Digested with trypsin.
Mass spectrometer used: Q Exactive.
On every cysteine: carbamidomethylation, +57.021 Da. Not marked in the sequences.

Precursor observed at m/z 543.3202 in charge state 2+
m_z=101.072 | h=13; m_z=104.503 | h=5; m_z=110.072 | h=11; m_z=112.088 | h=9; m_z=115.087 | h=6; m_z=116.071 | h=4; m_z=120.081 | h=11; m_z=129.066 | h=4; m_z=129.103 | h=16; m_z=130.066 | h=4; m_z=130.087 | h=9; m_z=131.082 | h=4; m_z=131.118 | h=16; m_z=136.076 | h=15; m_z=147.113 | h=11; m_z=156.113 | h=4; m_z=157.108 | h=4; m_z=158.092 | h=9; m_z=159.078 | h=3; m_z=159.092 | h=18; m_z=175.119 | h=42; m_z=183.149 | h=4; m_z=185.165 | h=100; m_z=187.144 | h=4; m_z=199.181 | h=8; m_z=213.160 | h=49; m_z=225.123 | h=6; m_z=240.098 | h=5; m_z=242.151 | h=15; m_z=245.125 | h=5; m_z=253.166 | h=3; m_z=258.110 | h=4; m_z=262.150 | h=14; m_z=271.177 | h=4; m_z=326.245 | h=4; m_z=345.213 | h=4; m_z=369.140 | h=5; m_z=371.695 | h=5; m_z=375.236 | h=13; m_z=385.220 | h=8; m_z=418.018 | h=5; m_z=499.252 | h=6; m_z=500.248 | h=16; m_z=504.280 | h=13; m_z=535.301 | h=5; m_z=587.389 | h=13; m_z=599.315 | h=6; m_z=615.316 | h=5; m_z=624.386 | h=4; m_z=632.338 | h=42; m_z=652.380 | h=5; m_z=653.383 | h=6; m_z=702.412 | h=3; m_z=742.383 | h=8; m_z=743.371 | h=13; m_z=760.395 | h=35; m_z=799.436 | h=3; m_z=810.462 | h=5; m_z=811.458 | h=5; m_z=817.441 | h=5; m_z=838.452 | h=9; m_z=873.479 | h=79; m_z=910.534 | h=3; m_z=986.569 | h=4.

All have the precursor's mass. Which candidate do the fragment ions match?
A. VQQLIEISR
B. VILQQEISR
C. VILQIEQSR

Answer: B, VILQQEISR. Series b and y, matched ions: 5 for A, 10 for B and 8 for C.

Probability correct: 99%
Annotation: a2 185.17, y7 873.48, b2 213.16, y5 632.34, y1 175.12, y6 760.40, internal LQ 242.15, y2 262.15, y6-NH3 743.37, y3 375.24, y4 504.28, imm Q 101.07, imm R-NH3 112.09, y1-NH3 158.09, y6-H2O 742.38, internal LQQE 499.25, y5-NH3 615.32, internal QE-H2O 240.10, y2-NH3 245.13, y6-H2O 2+ 371.70, internal QE 258.11, b3 326.25, y8 986.57, y1-H2O 157.11
Apparently also in the isolation window: RIDDVVTLR/2 at m/z 543.82, with b3 385.22, b4 500.25, y5 587.39, b5 599.32, y6 702.41, b7 799.44, y7 817.44